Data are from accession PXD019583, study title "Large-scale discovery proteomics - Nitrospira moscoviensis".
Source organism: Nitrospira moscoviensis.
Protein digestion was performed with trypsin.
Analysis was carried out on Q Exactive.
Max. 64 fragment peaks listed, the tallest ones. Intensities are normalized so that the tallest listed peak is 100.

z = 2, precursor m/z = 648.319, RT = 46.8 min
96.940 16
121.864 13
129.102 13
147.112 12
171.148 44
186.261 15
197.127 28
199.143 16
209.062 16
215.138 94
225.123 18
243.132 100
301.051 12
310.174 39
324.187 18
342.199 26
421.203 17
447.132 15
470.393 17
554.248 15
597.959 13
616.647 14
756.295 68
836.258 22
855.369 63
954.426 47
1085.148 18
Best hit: ELVVVSDDEYK, confident, 99%
Mods: none
Chemical formula: C57H90N12O22
Calculated mass: 1294.6293 Da
Share of listed intensity explained: 77%
Protein match: Nucleotide-binding protein NITMOv2_0611 (NITMOv2_0611, A0A0K2G8W6)
Protein's organism: Nitrospira moscoviensis
Order taken from the database: E1-L2, S6-D7, D8-E9
Assigned peaks: 147.112: y1, 310.174: y2, 554.248: y4, 756.295: y6, 855.369: y7, 954.426: y8, 243.132: b2, 342.199: b3, 129.102: y1-H2O, 421.203: y3-H2O, 225.123: b2-H2O, 324.187: b3-H2O, 215.138: a2, 171.148: int VV-CO, 199.143: int VV, 447.132: int SDDE